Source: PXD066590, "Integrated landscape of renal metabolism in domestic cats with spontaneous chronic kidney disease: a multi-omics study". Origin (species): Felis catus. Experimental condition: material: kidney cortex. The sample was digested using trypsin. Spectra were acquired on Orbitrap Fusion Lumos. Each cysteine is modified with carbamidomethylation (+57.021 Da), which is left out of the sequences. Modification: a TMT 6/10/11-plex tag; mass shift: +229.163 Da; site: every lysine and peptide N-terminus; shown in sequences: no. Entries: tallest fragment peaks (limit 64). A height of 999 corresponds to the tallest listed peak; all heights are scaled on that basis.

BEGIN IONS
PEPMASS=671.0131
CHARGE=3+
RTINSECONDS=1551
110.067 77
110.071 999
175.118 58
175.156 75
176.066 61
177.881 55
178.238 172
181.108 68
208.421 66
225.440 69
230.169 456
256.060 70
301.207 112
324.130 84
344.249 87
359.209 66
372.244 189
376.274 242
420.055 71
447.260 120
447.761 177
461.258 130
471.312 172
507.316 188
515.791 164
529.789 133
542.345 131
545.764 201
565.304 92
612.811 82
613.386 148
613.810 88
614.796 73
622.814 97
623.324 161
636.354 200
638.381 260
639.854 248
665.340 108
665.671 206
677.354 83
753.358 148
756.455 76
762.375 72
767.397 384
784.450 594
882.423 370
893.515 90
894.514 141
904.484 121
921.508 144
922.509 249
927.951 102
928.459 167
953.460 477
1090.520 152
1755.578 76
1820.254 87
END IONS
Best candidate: AAVAAGNHHADMEMK (very strong, 99%)
Backbone bonds with an ion: 13 of 14; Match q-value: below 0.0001; Protein: peptidylprolyl isomerase (FKBP4, A0ABI7Z705); Residues: 427-441; Order not shown by the fragments: G6-N7
Fragment assignments:
m/z 110.07: immonium H
m/z 784.45: b7
m/z 953.46: y6
m/z 230.17: cleaved tag
m/z 767.40: y4
m/z 882.42: y5
m/z 376.27: y1
m/z 665.67: parent-NH3+++ isotope
m/z 545.76: y7++
m/z 636.35: y3
m/z 372.24: b2
m/z 507.32: y2
m/z 471.31: b3
m/z 1090.52: y7
m/z 613.39: b5
m/z 921.51: b8
m/z 529.79: b9++
m/z 542.35: b4
m/z 461.26: b8++
m/z 904.48: b8-NH3
m/z 301.21: b1
m/z 665.34: parent-NH3+++
m/z 622.81: b11++
m/z 565.30: b10++
m/z 893.52: a8
m/z 613.81: b11-H2O++
m/z 344.25: a2
m/z 324.13: int(HAD)
m/z 756.46: a7